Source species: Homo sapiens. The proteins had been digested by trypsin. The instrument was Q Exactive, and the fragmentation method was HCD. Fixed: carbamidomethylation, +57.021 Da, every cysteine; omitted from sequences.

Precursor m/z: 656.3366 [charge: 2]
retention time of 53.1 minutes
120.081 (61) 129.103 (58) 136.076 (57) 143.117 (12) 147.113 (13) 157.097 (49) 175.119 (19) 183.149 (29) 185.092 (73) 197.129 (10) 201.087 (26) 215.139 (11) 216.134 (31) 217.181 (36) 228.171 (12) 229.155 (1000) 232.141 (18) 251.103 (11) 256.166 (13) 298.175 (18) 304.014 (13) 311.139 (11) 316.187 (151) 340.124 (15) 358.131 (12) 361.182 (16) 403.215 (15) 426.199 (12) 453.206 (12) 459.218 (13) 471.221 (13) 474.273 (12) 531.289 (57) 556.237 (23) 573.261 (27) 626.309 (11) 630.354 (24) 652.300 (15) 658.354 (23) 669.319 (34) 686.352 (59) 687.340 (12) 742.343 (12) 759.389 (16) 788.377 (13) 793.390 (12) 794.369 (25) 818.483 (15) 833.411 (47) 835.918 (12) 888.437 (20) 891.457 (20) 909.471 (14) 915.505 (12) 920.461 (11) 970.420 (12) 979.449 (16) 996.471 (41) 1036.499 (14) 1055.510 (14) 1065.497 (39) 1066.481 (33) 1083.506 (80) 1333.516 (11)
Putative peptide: SKENNIFYSPI
Confidence: 0.98
Elemental formula: C60H90N14O19 | Monoisotopic mass: 1310.6507 Da | Backbone bonds with an ion: 7 of 10 | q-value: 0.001 | Termini: one end was not made by the enzyme | Stretches of unproven order: S1-K2, E3-N4, P10-I11
Assigned peaks: 229.155 y2, 316.187 y3, 626.309 y5, 216.134 b2, 459.218 b4, 573.261 b5, 686.352 b6, 833.411 b7, 996.471 b8, 1083.506 b9, 298.175 y3-H2O, 556.237 b5-NH3, 669.319 b6-NH3, 979.449 b8-NH3, 1065.497 b9-H2O, 1066.481 b9-NH3, 658.354 a6, 1055.510 a9, 157.097 int. SP-CO, 185.092 int. SP, 251.103 int. YS, 311.139 int. FY, 471.221 int. ENNI, 120.081 Imm-F, 136.076 Imm-Y